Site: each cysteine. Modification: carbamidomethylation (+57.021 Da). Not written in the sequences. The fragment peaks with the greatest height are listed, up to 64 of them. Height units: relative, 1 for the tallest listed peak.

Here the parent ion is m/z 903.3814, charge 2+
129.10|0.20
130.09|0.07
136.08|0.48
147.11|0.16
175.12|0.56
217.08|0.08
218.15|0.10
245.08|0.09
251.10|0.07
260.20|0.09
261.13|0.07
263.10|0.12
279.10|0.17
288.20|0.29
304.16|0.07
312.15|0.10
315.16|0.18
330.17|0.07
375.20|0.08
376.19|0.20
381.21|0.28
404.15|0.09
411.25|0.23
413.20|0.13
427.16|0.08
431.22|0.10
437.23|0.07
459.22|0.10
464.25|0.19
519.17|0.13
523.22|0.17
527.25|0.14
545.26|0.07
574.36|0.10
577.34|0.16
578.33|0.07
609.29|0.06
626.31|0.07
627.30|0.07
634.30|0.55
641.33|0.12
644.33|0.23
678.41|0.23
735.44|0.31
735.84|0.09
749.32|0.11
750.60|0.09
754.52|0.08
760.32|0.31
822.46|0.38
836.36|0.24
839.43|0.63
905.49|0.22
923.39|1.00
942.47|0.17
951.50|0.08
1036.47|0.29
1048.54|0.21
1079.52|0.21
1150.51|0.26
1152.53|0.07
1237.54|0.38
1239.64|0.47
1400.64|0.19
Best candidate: SSSGSYSNLSSDMQAER (0.99)
Formula: C70H112N22O32S | Theoretical neutral mass: 1804.7534 Da | Precursor mass error: -2.8 ppm | Bond coverage: 10 of 16 | Peptide ends: one end was not made by the enzyme
Interpreted peaks: 136.08 -> Imm-Y, 175.12 -> y1, 304.16 -> y2, 315.16 -> int SNL, 375.20 -> y3, 634.30 -> y5, 749.32 -> y6, 836.36 -> y7, 923.39 -> y8, 1036.47 -> y9, 1150.51 -> y10, 1237.54 -> y11

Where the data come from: Material from Schistosoma mansoni was analysed. Conditions of this sample: material: male posterior third (back end); time: adult, 45 days after mouse infection; sex: male. The peptides result from digestion with trypsin.